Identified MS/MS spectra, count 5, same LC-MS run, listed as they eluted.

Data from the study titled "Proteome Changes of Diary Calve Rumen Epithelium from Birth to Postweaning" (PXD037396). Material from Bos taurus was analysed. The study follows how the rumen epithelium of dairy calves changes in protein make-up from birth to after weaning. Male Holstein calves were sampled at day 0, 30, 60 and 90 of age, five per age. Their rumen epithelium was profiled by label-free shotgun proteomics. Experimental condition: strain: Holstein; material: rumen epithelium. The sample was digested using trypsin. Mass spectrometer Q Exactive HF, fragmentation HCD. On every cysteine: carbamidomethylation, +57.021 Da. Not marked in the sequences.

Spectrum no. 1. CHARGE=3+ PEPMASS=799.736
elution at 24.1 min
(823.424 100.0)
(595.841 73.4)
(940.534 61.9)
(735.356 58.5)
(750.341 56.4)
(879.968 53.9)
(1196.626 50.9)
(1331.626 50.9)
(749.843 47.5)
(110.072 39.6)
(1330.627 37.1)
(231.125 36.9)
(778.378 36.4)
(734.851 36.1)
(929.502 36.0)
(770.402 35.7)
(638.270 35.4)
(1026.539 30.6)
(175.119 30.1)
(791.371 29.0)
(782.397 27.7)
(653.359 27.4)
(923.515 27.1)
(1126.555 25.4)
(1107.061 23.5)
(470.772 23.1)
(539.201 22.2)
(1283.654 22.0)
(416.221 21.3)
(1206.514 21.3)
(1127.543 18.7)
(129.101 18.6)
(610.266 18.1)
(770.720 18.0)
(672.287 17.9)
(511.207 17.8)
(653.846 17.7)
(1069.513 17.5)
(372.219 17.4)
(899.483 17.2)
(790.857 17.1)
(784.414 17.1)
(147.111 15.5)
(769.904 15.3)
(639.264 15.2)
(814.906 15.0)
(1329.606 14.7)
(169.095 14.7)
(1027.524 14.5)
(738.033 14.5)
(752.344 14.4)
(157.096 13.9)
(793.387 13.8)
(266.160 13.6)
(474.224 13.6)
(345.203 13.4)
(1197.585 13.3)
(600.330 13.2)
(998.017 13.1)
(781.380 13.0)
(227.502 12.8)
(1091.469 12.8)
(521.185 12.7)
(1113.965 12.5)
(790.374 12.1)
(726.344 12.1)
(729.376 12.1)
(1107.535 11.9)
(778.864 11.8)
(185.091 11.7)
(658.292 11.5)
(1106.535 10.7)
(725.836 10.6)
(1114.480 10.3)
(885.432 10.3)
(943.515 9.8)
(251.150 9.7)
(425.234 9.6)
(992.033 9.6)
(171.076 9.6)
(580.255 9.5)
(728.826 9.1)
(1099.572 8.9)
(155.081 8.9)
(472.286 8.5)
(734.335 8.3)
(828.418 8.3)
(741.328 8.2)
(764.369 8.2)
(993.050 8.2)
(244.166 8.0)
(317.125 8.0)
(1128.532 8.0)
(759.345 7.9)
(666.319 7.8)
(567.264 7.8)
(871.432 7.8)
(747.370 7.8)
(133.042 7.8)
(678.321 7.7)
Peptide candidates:
1) SPCGHVLPQDDHIPGTLRPGSR isolated at M+1 - 99%
Mods: only the fixed ones | Theoretical neutral mass: 2395.1815 Da
Fragment matches: 110.072: immonium H | 133.042: immonium C(cam) | 157.096: a2 | 175.119: y1 | 185.091: b2 | 317.125: a3 | 416.221: y4 | 470.772: y9++ | 511.207: a5 | 521.185: b5-H2O | 539.201: b5 | 595.841: y11++ | 638.270: b6 | 653.359: y12++ | 672.287: b12++ | 728.826: b13++ | 738.033: y20+++ | 793.387: parent-H2O+++ | 814.906: y15-NH3++ | 823.424: y15++ | 879.968: y16++ | 923.515: y9-NH3 | 929.502: y17++ | 940.534: y9 | 998.017: y18++ | 1026.539: y19++ | 1106.535: y20++ | 1206.514: b11

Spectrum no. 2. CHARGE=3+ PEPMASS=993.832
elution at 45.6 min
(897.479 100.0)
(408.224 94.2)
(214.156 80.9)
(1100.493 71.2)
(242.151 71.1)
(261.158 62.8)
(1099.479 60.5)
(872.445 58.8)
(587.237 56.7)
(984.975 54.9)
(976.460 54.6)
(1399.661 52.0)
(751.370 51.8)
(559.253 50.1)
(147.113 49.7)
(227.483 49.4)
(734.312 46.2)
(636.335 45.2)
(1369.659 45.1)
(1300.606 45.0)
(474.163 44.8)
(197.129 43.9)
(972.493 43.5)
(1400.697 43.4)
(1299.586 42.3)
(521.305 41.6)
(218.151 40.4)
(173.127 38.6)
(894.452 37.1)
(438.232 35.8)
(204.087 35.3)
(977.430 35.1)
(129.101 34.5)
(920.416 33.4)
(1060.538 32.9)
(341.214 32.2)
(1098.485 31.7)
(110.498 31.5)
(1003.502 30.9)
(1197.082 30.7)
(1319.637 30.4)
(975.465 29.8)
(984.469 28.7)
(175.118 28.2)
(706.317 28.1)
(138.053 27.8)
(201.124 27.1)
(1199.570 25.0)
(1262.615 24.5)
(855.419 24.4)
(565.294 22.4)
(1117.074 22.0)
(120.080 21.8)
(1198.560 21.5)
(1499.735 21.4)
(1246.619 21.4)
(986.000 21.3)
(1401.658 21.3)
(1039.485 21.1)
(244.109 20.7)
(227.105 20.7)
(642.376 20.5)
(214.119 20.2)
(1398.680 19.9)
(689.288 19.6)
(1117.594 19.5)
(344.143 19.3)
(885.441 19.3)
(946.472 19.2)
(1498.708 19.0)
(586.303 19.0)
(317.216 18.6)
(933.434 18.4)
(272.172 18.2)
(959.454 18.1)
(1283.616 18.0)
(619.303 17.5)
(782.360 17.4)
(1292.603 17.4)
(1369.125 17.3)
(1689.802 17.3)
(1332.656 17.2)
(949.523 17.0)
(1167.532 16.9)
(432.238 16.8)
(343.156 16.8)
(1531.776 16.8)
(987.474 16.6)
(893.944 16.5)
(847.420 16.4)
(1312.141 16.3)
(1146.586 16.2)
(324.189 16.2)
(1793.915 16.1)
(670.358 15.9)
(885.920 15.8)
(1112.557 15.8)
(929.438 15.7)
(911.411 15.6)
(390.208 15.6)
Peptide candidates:
1) QLVNMCINPDPEKRPDITYVYDVAK isolated at M+1 - 99%
Mods: only the fixed ones | Theoretical neutral mass: 2977.4678 Da
Fragment matches: 129.101: y1-H2O | 147.113: y1 | 201.124: y2-NH3 | 214.156: a2 | 218.151: y2 | 242.151: b2 | 317.216: y3 | 324.189: b3-NH3 | 341.214: b3 | 432.238: y4 | 438.232: b4-NH3 | 586.303: b5 | 897.479: y15++ | 946.472: y16-NH3++ | 987.474: parent-H2O+++ | 1003.502: y17++ | 1060.538: y18++ | 1117.074: y19++ | 1167.532: b10-H2O | 1197.082: y20++ | 1262.615: y21++ | 1319.637: y22++ | 1793.915: y15

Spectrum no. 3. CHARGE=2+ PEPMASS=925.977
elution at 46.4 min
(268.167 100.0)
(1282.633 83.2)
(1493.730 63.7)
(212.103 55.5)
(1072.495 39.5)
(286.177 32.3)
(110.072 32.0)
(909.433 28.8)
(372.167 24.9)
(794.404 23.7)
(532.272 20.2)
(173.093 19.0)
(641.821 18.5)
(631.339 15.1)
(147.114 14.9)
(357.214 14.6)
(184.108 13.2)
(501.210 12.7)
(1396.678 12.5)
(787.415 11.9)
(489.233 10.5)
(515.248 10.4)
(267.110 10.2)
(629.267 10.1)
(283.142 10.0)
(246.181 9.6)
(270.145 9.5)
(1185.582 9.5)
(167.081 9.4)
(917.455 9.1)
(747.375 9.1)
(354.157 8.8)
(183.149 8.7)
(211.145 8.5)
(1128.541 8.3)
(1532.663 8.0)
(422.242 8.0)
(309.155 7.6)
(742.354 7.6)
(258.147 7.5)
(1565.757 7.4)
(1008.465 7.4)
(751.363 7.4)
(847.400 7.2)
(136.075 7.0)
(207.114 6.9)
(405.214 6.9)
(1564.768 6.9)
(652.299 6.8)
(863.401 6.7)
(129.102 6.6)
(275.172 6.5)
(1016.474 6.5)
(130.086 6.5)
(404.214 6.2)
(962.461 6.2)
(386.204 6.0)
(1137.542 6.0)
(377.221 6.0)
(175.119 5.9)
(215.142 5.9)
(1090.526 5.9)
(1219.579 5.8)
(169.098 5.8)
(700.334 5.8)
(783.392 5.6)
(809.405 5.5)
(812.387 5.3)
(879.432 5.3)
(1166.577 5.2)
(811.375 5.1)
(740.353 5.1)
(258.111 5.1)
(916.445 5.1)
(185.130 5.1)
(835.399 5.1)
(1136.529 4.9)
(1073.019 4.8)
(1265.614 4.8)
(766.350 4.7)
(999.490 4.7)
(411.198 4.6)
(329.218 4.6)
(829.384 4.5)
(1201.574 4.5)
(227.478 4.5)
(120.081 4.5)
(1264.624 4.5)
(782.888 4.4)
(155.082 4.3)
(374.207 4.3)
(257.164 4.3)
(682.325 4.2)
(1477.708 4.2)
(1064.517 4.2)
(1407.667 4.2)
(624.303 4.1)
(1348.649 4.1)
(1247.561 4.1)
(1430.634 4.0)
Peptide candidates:
1) ATIAPNPLYDYVQEQK isolated at M+1 - 99%
Mods: none | Theoretical neutral mass: 1848.9258 Da
Fragment matches: 129.102: y1-H2O | 130.086: y1-NH3 | 136.075: immonium Y | 147.114: y1 | 155.082: b2-H2O | 169.098: AP internal | 173.093: b2 | 183.149: PL-CO internal | 184.108: PN-CO internal | 185.130: IA internal | 211.145: PL internal | 212.103: PN internal | 257.164: y2-H2O | 258.111: QE internal | 258.147: y2-NH3 | 268.167: b3-H2O | 275.172: y2 | 283.142: APN internal | 286.177: b3 | 309.155: PNP internal | 329.218: a4 | 357.214: b4 | 374.207: PLY internal | 386.204: y3-H2O | 404.214: y3 | 422.242: PNPL internal | 489.233: PLYD internal | 515.248: y4-NH3 | 532.272: y4 | 631.339: y5 | 641.821: y10++ | 652.299: PLYDY internal | 700.334: PNPLYD internal | 747.375: y12++ | 751.363: PLYDYV internal | 782.888: y13++ | 783.392: y13++ iso1 | 794.404: y6 | 909.433: y7 | 1072.495: y8 | 1185.582: y9 | 1264.624: y10-H2O | 1265.614: y10-NH3 | 1282.633: y10 | 1396.678: y11 | 1493.730: y12 | 1564.768: y13

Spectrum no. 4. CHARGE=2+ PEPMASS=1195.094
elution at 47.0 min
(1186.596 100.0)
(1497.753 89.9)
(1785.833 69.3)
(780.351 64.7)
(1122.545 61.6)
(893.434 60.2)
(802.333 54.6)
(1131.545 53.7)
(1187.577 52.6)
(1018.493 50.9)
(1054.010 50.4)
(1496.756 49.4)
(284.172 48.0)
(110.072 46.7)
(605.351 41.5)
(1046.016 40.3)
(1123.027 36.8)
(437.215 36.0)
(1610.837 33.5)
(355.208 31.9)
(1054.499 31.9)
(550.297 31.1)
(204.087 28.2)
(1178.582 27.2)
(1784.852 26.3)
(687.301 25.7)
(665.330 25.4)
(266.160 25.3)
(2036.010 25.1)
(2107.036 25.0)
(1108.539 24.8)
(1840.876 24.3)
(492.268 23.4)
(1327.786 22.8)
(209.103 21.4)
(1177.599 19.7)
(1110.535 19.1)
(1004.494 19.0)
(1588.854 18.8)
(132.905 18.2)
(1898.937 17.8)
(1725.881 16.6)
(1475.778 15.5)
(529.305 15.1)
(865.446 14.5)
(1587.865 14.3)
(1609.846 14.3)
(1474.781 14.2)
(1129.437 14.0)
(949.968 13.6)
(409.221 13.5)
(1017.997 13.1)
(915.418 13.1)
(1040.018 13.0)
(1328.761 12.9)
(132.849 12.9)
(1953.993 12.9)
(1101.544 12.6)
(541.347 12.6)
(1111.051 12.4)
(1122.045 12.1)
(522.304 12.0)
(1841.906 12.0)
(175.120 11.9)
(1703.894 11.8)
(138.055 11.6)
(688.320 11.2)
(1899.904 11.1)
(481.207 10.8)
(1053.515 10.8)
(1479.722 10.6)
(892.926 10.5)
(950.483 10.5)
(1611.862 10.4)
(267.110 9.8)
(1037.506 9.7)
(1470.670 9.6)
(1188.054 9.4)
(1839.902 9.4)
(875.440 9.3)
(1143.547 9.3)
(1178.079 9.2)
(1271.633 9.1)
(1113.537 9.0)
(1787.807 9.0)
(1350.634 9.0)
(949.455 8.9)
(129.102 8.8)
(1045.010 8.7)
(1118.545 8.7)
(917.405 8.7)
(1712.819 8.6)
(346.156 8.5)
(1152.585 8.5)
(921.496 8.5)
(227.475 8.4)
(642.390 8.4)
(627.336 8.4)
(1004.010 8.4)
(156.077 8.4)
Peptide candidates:
1) AVEHLDDLPGALSELSDLHAHK, carrying a sodium ion in place of a proton (+21.982 Da) at an undetermined site - 90%
Fragment matches: 110.072: immonium H | 129.102: y1-H2O | 266.160: y2-H2O | 284.172: y2 | 355.208: y3 | 409.221: a4 | 437.215: b4 | 481.207: HLDD internal | 492.268: y4 | 522.304: a5 | 550.297: b5 | 605.351: y5 | 665.330: b6 | 780.351: b7 | 865.446: a8 | 875.440: b8-H2O | 892.926: b17++ | 893.434: b8 | 949.455: b18++ | 1017.997: b19++ | 1053.515: b20++ | 1054.499: y9-NH3 | 1101.544: y20-NH3++ | 1118.545: b11 | 1122.045: b21++ | 1186.596: parent-NH3++ | 1271.633: y11 | 1479.722: y14-NH3 | 1496.756: y14 | 1609.846: y15 | 1784.852: b17 | 1839.902: y17

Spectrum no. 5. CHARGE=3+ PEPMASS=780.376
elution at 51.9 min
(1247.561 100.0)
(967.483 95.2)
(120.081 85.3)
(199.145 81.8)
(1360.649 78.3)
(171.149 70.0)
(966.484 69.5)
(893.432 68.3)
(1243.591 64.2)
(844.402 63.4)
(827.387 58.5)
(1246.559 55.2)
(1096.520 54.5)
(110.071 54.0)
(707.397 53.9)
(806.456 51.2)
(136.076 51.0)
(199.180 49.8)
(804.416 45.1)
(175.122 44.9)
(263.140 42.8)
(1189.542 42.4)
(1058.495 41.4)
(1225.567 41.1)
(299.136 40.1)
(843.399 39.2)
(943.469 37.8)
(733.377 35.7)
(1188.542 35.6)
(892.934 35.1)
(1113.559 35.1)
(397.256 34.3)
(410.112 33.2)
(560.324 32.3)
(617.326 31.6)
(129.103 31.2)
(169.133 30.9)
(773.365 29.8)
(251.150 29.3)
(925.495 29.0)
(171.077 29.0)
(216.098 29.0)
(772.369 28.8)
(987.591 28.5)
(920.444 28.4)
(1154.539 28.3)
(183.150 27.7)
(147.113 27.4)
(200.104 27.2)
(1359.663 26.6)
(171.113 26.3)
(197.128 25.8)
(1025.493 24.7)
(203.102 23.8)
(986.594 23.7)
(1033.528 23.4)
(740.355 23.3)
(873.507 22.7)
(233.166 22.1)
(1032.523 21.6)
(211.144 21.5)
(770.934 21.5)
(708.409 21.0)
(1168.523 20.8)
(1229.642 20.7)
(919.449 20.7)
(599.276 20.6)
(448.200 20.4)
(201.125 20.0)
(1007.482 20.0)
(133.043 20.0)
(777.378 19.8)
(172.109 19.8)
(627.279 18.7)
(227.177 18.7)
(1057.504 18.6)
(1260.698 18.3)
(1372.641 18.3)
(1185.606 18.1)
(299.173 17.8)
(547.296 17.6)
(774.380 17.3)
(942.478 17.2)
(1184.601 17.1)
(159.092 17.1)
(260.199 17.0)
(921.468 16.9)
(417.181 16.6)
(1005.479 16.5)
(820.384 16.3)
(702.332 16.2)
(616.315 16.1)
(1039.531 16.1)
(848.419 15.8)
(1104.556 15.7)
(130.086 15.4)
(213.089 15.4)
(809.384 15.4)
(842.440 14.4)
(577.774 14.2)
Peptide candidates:
1) TTDTAHLSPTEAFCVFYHLK isolated at M+1 - 99%
Mods: only the fixed ones | Theoretical neutral mass: 2337.1100 Da
Fragment matches: 110.071: immonium H | 120.081: immonium F | 129.103: y1-H2O | 130.086: y1-NH3 | 133.043: immonium C(cam) | 136.076: immonium Y | 147.113: y1 | 203.102: b2 | 260.199: y2 | 397.256: y3 | 448.200: FYH internal | 560.324: y4 | 577.774: b11++ | 599.276: a6 | 627.279: b6 | 707.397: y5 | 740.355: b7 | 774.380: parent-NH3+++ | 806.456: y6 | 809.384: b8-H2O | 827.387: b8 | 966.484: y7 | 967.483: y7 iso1 | 1007.482: b10-H2O | 1025.493: b10 | 1096.520: b19++ | 1113.559: y8 | 1154.539: b11 | 1184.601: y9 | 1185.606: y9 iso1 | 1225.567: b12 | 1372.641: b13